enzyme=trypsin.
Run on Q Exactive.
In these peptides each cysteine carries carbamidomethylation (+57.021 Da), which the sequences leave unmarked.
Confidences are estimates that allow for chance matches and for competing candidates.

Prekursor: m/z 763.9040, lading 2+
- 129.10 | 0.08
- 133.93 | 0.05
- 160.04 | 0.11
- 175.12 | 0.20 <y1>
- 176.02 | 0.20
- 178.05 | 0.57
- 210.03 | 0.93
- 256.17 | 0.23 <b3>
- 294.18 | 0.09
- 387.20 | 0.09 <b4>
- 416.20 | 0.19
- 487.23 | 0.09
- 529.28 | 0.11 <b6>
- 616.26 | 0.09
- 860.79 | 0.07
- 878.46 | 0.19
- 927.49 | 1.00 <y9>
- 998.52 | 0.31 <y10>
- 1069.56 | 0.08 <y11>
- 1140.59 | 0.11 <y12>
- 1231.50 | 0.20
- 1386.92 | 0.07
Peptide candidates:
1. AAIMAAAPGAIEIGDR (prob. 90%)
Mods: none
Chemical formula: C65H111N19O21S
Calculated mass: 1525.7923 Da
Precursor mass error: +0.8 ppm
Intensity explained: 42%